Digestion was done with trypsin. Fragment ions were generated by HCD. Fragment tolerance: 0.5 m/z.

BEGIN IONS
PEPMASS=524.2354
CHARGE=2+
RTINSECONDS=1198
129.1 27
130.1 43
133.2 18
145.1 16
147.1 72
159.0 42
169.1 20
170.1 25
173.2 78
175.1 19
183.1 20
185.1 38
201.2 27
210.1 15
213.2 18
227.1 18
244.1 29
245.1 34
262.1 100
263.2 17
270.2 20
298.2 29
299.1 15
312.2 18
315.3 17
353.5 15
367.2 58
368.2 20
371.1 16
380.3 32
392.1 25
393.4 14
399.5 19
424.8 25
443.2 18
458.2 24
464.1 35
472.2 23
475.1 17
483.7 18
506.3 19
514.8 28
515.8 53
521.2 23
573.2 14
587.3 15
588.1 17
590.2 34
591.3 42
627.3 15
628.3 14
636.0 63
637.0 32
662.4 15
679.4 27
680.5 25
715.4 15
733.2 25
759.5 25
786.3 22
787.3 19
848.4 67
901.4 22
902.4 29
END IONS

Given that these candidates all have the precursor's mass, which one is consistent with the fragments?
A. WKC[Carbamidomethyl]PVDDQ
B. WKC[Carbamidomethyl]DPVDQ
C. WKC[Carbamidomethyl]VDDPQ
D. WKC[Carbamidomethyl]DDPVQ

B, which is WKC[Carbamidomethyl]DPVDQ.

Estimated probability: 0.98
Fragment matches: 129.1 y1-H2O | 147.1 y1 | 262.1 y2 | 298.2 b2-NH3 | 315.3 b2 | 458.2 y4 or b3-NH3 | 475.1 b3 | 573.2 y5 | 590.2 b4 | 733.2 y6 | 786.3 b6 | 901.4 b7